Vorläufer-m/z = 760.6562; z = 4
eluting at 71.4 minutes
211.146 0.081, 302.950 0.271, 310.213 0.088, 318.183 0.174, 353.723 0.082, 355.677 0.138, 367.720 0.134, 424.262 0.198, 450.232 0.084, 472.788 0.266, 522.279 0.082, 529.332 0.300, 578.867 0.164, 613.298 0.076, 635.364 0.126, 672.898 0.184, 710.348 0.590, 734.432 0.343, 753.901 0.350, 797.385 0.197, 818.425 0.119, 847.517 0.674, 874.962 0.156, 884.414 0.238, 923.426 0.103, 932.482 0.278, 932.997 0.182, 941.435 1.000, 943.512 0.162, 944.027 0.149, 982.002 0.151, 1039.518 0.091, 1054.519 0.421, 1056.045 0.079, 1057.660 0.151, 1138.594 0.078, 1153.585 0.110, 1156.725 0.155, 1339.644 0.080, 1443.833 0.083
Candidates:
#1 RLHDLVLPLVMGVQQGEVLGSSPYTSSR at M+1 (likely)
#2 RLHDLVLPLVMGVQQ(+0.98)GEVLGSSPYTSSR (long shot)
#3 RLHDLVLPLVMGVQ(+0.98)QGEVLGSSPYTSSR (long shot)
Source protein: Proline-, glutamic acid- and leucine-rich protein 1 (PELP1, Q8IZL8) | Observed mass: 3038.596 Da (M+1 peak)
Fragment annotation (top candidate): 941.44 y9; 847.52 b7; 710.35 y6; 1054.52 y10; 734.43 b6; 529.33 b9 2+; 472.79 b8 2+; 884.41 y8; 424.26 b7 2+; 797.39 y7; 672.90 b12 2+; 318.18 b5 2+; 578.87 b10 2+; 943.51 b17 2+; 1156.73 b10; 1057.66 b9; 355.68 y6 2+; 367.72 b6 2+; 635.36 b5; 1153.59 y11; 923.43 y9-H2O; 1039.52 y20-NH3 2+; 310.21 int(VLP); 450.23 y4; 522.28 b4; 211.15 int(LP); 1339.64 y13; 613.30 y5

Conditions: Biological source: Homo sapiens. Sample conditions: strain: HEK293; material: cells; extract: FLAG immunoprecipitation. The protease here was trypsin. Tandem mass spectra were obtained on Q Exactive HF by means of HCD fragmentation.